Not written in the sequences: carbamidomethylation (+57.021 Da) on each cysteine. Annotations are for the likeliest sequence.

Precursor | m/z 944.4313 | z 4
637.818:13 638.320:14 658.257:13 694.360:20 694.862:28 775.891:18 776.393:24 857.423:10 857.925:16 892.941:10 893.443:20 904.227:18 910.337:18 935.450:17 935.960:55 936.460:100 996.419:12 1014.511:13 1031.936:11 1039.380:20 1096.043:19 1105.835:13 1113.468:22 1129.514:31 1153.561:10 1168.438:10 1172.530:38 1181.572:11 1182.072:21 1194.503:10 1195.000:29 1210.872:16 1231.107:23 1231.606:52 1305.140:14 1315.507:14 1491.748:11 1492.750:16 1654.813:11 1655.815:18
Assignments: b10(2+) (637.82); b10(2+)+i (638.32); b11(2+) (694.36); b11(2+)+i (694.86); b12(2+) (775.89); b12(2+)+i (776.39); b13(2+) (857.42); b13(2+)+i (857.93); b14(2+) (892.94); b14(2+)+i (893.44); y7 (910.34); b7 (935.45); y8 (1039.38); b19(2+) (1181.57); b19(2+)+i (1182.07); y19(2+) (1194.50); b20(2+) (1231.11); b20(2+)+i (1231.61)
What it could be:
#1 RHPYFYAPELLYYANKYN[Deamidated]GVFQECCQAEDK [outside chance, 35%]
#2 RHPYFYAPELLYYAN[Deamidated]KYNGVFQECCQAEDK [outside chance, 35%]
#3 RHPYFYAPELLYYANKYNGVFQ[Deamidated]ECCQAEDK [outside chance, 15%]
#4 something else [outside chance, 15%]
Positional isomers that this scan does not fully resolve.
Protein: Albumin (ALB, P02769)
Species: Bos taurus
Observed mass: 3773.696 Da

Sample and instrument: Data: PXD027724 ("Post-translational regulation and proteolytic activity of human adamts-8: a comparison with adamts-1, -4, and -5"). The biological source of the sample is Homo sapiens. Proteolysis was carried out with trypsin. Run on Orbitrap Fusion Lumos, fragmented with CID.